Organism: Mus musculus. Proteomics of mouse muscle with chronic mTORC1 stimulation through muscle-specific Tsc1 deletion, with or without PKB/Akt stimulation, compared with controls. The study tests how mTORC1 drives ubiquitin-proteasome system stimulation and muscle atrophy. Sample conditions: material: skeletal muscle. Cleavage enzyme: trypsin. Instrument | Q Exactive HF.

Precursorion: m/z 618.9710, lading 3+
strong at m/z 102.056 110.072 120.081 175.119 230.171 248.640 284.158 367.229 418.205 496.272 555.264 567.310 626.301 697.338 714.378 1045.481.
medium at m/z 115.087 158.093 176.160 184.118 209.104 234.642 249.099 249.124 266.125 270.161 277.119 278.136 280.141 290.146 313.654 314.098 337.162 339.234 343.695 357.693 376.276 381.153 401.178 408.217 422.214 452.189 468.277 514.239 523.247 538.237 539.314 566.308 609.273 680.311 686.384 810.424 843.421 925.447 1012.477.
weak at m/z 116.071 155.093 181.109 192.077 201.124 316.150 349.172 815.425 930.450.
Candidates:
* (+229.16)-HEAFESDLAAHQDR, 99%
Modified residues: a TMT 6/10/11-plex tag on the N-terminus; Intensity explained: 92%; Cleavages seen: 13 of 13; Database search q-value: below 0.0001; Neutral mass: 1853.891 Da; Order taken from the database: none
Matched peaks: y1 175.119, y2 290.146, y3 418.205, y4 555.264, y4++ 278.136, y5 626.301, y5++ 313.654, y6 697.338, y6++ 349.172, y7 810.424, y8 925.447, y9 1012.477, b1 367.229, b1++ 184.118, b2 496.272, b2++ 248.640, b3 567.310, b3++ 284.158, b4 714.378, b4++ 357.693, b5 843.421, b5++ 422.214, b6 930.450, b7 1045.481, b7++ 523.247, y1-NH3 158.093, y3-NH3 401.178, y4-NH3 538.237, y5-NH3 609.273, b7-H2O++ 514.239, a1 339.234, a2 468.277, a3 539.314, a4 686.384, a5 815.425, int(AH-CO) 181.109, int(AH) 209.104, int(FE-CO) 249.124, int(HQ) 266.125, int(FE) 277.119, int(AAH) 280.141, int(SDL) 316.150, int(AHQ) 337.162, int(HQD) 381.153, int(AHQD) 452.189, immonium E 102.056, immonium H 110.072, immonium F 120.081, cleaved tag 230.171